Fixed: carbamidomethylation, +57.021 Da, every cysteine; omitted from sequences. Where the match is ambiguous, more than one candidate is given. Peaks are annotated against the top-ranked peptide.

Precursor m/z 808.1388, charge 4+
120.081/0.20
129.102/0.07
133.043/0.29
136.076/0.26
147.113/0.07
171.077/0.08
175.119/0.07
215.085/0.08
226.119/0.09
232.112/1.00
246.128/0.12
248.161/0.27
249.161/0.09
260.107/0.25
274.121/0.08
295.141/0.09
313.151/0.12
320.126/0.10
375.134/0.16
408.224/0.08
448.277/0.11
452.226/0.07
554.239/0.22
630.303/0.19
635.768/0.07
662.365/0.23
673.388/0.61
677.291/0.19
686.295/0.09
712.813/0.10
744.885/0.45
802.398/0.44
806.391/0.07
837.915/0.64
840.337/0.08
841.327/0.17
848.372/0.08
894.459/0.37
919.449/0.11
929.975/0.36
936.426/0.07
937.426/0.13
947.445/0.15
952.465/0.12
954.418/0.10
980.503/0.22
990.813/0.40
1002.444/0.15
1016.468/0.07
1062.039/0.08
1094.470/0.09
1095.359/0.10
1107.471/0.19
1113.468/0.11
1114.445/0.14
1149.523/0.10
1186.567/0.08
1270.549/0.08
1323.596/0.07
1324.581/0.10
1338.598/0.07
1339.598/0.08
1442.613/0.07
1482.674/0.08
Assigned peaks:
147.113 y1 +K
248.161 y2 +T
448.277 y4 +SI
673.388 y6 +PQ
744.885 y13++
802.398 y14++ +N(+0.98)
837.915 y15++ +A
894.459 y16++ +L
929.975 y17++ +A
980.503 y18++ +T
1062.039 y19++ +Y
919.449 y24+++
952.465 y25+++ +V
990.813 y26+++ +D
260.107 b2 +CV
375.134 b3 +D
630.303 b5 +VR
947.445 b8 +PGY
1107.471 b9 +C
554.239 b9++
635.768 b10++ +Y
686.295 b11++ +T
1442.613 b12 +A
129.102 y1-H2O
677.291 b11-H2O++
712.813 b12-H2O++
1482.674 b26-H2O++
133.043 a1
232.112 a2
226.119 int PQ
295.141 int PQS-H2O
313.151 int PQS
136.076 immonium Y
Putative peptide: CVDVRPGYCYTALAN(+0.98)GRCSNQLPQSITK
Confidence: 95%
Mods: deamidation on N15; Precursor error: +4.5 ppm; Explained intensity: 72%; Backbone bonds with an ion: 16 of 27; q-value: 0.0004; Precursor neutral mass: 3228.526 Da; Order taken from the database: C1-V2, P6-Y8, G16-L22, P23-Q24, S25-I26

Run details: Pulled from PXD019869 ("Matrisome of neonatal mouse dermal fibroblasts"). Taxonomy: Mus musculus. For digestion, trypsin was used. The peptides were measured on LTQ Orbitrap Velos.